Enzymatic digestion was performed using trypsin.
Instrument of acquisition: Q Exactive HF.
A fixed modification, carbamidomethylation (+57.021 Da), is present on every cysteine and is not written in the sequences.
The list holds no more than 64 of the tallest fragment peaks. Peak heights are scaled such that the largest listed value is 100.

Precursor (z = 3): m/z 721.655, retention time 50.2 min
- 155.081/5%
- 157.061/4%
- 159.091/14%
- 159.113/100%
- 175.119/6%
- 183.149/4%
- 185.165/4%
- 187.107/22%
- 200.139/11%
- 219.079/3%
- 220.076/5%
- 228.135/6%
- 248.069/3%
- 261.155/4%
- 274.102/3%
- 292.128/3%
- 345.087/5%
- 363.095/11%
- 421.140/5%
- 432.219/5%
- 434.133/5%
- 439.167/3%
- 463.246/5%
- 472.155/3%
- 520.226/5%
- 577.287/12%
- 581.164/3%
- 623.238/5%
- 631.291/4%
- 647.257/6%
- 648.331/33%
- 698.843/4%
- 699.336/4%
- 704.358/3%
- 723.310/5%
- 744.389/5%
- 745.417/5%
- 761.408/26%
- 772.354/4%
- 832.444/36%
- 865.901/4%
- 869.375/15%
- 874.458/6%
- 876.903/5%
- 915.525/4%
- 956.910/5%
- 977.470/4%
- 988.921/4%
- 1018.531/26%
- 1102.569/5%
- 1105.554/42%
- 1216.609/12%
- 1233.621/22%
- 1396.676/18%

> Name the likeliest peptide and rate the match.
SVCSDAM(ox)YQSWALANCRK
Confidence: almost certain

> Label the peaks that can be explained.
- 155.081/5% ?
- 157.061/4% ?
- 159.091/14% immonium W
- 159.113/100% a2+
- 175.119/6% ?
- 183.149/4% ?
- 185.165/4% ?
- 187.107/22% b2+
- 200.139/11% ?
- 219.079/3% int. AM(ox)
- 220.076/5% int. CS-CO
- 228.135/6% ?
- 248.069/3% int. CS
- 261.155/4% ?
- 274.102/3% int. SDA
- 292.128/3% int. YQ
- 345.087/5% int. CSD-H2O
- 363.095/11% int. CSD
- 421.140/5% int. SDAM(ox)
- 432.219/5% ?
- 434.133/5% int. CSDA
- 439.167/3% int. M(ox)YQ
- 463.246/5% y3+
- 472.155/3% ?
- 520.226/5% ?
- 577.287/12% y4+
- 581.164/3% ?
- 623.238/5% ?
- 631.291/4% y5-NH3+
- 647.257/6% ?
- 648.331/33% y5+
- 698.843/4% y11++
- 699.336/4% ?
- 704.358/3% ?
- 723.310/5% ?
- 744.389/5% y6-NH3+
- 745.417/5% ?
- 761.408/26% y6+
- 772.354/4% y12++
- 832.444/36% y7+
- 865.901/4% ?
- 869.375/15% ?
- 874.458/6% ?
- 876.903/5% ?
- 915.525/4% ?
- 956.910/5% ?
- 977.470/4% ?
- 988.921/4% y16++
- 1018.531/26% y8+
- 1102.569/5% ?
- 1105.554/42% y9+
- 1216.609/12% ?
- 1233.621/22% y10+
- 1396.676/18% y11+

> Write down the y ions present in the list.
y3, y4, y5, y6, y7, y8, y9, y10, y11, y12 and y16.